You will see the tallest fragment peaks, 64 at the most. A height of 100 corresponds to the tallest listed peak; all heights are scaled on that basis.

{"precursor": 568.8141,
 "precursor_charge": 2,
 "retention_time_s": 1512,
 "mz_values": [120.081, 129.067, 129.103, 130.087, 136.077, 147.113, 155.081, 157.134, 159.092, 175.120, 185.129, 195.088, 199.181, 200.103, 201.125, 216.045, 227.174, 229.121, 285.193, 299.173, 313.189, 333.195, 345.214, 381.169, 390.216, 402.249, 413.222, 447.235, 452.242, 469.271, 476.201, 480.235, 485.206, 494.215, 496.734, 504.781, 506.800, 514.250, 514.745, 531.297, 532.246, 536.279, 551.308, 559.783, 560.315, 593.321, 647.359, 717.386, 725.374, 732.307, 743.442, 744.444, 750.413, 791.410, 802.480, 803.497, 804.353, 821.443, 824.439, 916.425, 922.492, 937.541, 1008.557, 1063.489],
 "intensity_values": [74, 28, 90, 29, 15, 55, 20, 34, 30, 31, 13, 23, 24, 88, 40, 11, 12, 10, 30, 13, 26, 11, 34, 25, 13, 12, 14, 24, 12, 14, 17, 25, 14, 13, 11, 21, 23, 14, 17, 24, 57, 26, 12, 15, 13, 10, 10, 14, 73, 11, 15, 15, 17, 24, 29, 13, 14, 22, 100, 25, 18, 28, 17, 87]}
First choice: GAAIVGHWPTK
Est. probability: 99%
Not ruled out: n/a
Monoisotopic mass: 1135.6138 Da
Precursor mass error: -0.2 ppm
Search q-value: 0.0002
Residues the ladder does not order: G1-A2, P9-T10
Interpreted peaks: b2 (129.07) | y1-H2O (129.10) | y1-NH3 (130.09) | y1 (147.11) | W immonium (159.09) | b3 (200.10) | a4 (285.19) | b4 (313.19) | y3 (345.21) | GHW internal (381.17) | b6 (469.27) | VGHW internal (480.24) | y9(2+) (504.78) | y4 (531.30) | y6 (725.37) | y7 (824.44) | y8 (937.54) | y9 (1008.56)

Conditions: The proteins underwent trypsin digestion. Mass spectrometer LTQ Orbitrap Elite, fragmentation HCD.